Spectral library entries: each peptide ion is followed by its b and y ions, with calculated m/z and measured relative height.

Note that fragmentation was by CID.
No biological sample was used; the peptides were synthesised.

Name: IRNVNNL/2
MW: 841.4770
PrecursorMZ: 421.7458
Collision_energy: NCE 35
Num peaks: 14
132.102 12 y(1)
242.156 12 b(4)++
246.145 50 y(2)
270.192 31 b(2)
299.177 4 b(5)++
356.198 100 b(6)++
360.188 35 y(3)
365.204 8 y(6)++
384.235 8 b(3)
483.304 62 b(4)
573.299 31 y(5)
597.347 81 b(5)
711.390 65 b(6)
729.400 19 y(6)

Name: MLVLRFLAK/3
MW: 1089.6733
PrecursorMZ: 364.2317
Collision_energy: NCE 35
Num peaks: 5
218.150 3 y(2)
245.132 11 b(2)
374.247 9 y(6)++
423.782 100 y(7)++
480.324 93 y(8)++

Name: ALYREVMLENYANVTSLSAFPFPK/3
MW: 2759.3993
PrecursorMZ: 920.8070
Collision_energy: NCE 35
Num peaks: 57
318.181 1 y(5)++
348.192 4 b(3)
353.700 2 y(6)++
366.706 2 b(6)++
391.234 6 y(3)
397.216 4 y(7)++
432.226 2 b(7)++
453.758 5 y(8)++
488.287 73 y(4)
497.274 2 y(9)++
504.293 7 b(4)
547.798 5 y(10)++
553.289 5 b(9)++
597.332 6 y(11)++
610.311 7 b(10)++
633.336 7 b(5)
635.355 100 y(5)
654.353 7 y(12)++
689.872 9 y(13)++
691.842 28 b(11)++
706.392 52 y(6)
727.361 22 b(12)++
732.404 24 b(6)
771.404 21 y(14)++
784.382 22 b(13)++
793.424 99 y(7)
828.425 40 y(15)++
833.917 88 b(14)++
863.444 34 b(7)
884.440 70 b(15)++
892.946 78 y(16)++
906.508 59 y(8)
927.956 2 b(16)++
949.488 4 y(17)++
976.528 66 b(8)
984.498 44 b(17)++
993.540 46 y(9)
1028.014 27 b(18)++
1063.533 59 b(19)++
1064.543 28 y(19)++
1094.588 98 y(10)
1105.571 18 b(9)
1129.064 48 y(20)++
1137.067 95 b(20)++
1185.594 20 b(21)++
1193.656 21 y(11)
1219.614 17 b(10)
1259.128 78 b(22)++
1288.646 7 y(22)++
1307.699 29 y(12)
1345.188 4 y(23)++
1378.737 9 y(13)
1382.677 7 b(11)
1453.714 10 b(12)
1541.800 2 y(14)
1567.757 2 b(13)
1666.826 2 b(14)

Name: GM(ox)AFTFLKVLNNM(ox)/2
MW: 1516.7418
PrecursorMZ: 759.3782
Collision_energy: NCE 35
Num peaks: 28
276.101 6 b(3)
280.096 10 y(2)
394.139 36 y(3)
423.170 10 b(4)
424.239 2 y(7)++
506.270 6 b(9)++
507.223 17 y(4)
524.217 7 b(5)
548.297 1 y(9)++
562.812 2 b(10)++
606.292 18 y(5)
619.834 6 b(11)++
621.831 4 y(10)++
657.350 2 y(11)++
671.286 14 b(6)
676.855 16 b(12)++
734.387 41 y(6)
784.370 21 b(7)
847.471 30 y(7)
912.465 13 b(8)
994.539 29 y(8)
1011.533 31 b(9)
1095.587 38 y(9)
1124.617 100 b(10)
1238.660 22 b(11)
1242.655 10 y(10)
1313.692 6 y(11)
1352.703 6 b(12)

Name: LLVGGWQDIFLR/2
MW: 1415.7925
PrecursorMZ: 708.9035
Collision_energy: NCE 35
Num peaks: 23
227.175 7 b(2)
288.203 4 y(2)
326.244 3 b(3)
383.265 2 b(4)
435.271 20 y(3)
440.287 2 b(5)
517.775 2 y(8)++
546.285 2 y(9)++
548.355 6 y(4)
595.819 100 y(10)++
626.366 6 b(6)
652.362 7 y(11)++
663.382 13 y(5)
754.425 3 b(7)
791.441 17 y(6)
869.452 5 b(8)
977.520 12 y(7)
982.536 8 b(9)
1034.542 14 y(8)
1091.563 47 y(9)
1129.604 3 b(10)
1190.632 16 y(10)
1242.688 3 b(11)

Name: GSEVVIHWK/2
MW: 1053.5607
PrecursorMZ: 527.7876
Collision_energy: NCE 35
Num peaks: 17
274.103 19 b(3)
292.171 1 y(4)++
333.192 80 y(2)
373.172 24 b(4)
391.240 15 y(6)++
454.735 15 b(8)++
455.761 34 y(7)++
470.251 54 y(3)
472.240 23 b(5)
499.277 12 y(8)++
583.335 74 y(4)
585.324 12 b(6)
682.404 100 y(5)
722.383 96 b(7)
781.472 62 y(6)
908.462 84 b(8)
910.515 16 y(7)

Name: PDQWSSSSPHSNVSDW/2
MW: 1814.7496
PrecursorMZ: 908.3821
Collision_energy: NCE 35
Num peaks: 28
341.146 8 b(3)
407.156 2 y(3)
506.225 2 y(4)
527.225 7 b(4)
614.257 8 b(5)
620.267 3 y(5)
701.289 6 b(6)
705.308 7 b(13)++
707.299 15 y(6)
738.313 4 y(13)++
748.824 4 b(14)++
788.321 12 b(7)
802.342 11 y(14)++
806.337 100 b(15)++
844.358 10 y(7)
859.856 9 y(15)++
875.353 12 b(8)
941.411 36 y(8)
972.406 1 b(9)
1028.443 16 y(9)
1109.465 9 b(10)
1115.475 13 y(10)
1196.497 5 b(11)
1202.507 15 y(11)
1289.539 26 y(12)
1310.540 2 b(12)
1409.608 8 b(13)
1475.619 6 y(13)

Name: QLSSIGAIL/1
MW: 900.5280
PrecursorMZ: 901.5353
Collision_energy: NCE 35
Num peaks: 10
329.182 5 b(3)
373.245 2 y(4)
416.214 8 b(4)
486.329 5 y(5)
529.298 35 b(5)
573.361 6 y(6)
586.320 4 b(6)
657.357 35 b(7)
660.393 12 y(7)
770.441 100 b(8)

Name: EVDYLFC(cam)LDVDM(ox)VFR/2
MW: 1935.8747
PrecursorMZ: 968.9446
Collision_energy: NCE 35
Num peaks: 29
322.187 15 y(2)
421.256 9 y(3)
505.752 3 y(8)++
507.209 9 b(4)
568.291 15 y(4)
585.768 3 y(9)++
620.293 21 b(5)
659.302 6 y(10)++
683.318 48 y(5)
715.844 6 y(11)++
767.361 24 b(6)
782.387 24 y(6)
797.376 15 y(12)++
854.889 9 y(13)++
897.413 76 y(7)
904.423 3 y(14)++
927.392 27 b(7)
1010.498 39 y(8)
1040.476 24 b(8)
1155.503 15 b(9)
1170.528 91 y(9)
1254.571 27 b(10)
1317.597 100 y(10)
1369.598 6 b(11)
1430.681 24 y(11)
1516.633 3 b(12)
1593.744 3 y(12)
1615.702 12 b(13)
1762.770 9 b(14)

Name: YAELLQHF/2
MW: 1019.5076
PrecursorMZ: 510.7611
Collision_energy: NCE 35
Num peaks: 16
166.086 12 y(1)
235.108 54 b(2)
272.648 3 y(4)++
303.145 17 y(2)
364.150 36 b(3)
393.711 4 y(6)++
428.222 21 b(7)++
431.204 28 y(3)
477.234 33 b(4)
544.288 59 y(4)
590.318 25 b(5)
657.372 50 y(5)
718.377 8 b(6)
786.414 100 y(6)
855.436 12 b(7)
857.452 9 y(7)

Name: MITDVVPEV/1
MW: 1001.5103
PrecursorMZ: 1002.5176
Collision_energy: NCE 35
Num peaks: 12
344.182 8 y(3)
346.180 1 b(3)
443.250 11 y(4)
461.206 5 b(4)
542.318 11 y(5)
560.275 18 b(5)
657.345 1 y(6)
659.343 100 b(6)
756.396 2 b(7)
758.393 1 y(7)
871.477 2 y(8)
885.439 33 b(8)

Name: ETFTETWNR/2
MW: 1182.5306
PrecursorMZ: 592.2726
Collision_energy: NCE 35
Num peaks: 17
175.119 4 y(1)
231.098 8 b(2)
289.162 27 y(2)
378.166 2 b(3)
403.693 3 y(6)++
475.241 55 y(3)
477.227 21 y(7)++
479.214 8 b(4)
527.751 3 y(8)++
576.289 100 y(4)
608.256 4 b(5)
705.331 41 y(5)
709.304 3 b(6)
806.379 29 y(6)
895.383 2 b(7)
953.448 19 y(7)
1009.426 4 b(8)

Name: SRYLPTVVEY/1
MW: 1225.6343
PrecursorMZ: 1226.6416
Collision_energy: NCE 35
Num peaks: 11
407.204 5 b(3)
520.288 13 b(4)
610.308 2 y(5)
707.361 16 y(6)
718.388 4 b(6)
817.457 8 b(7)
820.445 4 y(7)
916.525 15 b(8)
983.508 2 y(8)
1045.568 100 b(9)
1139.609 4 y(9)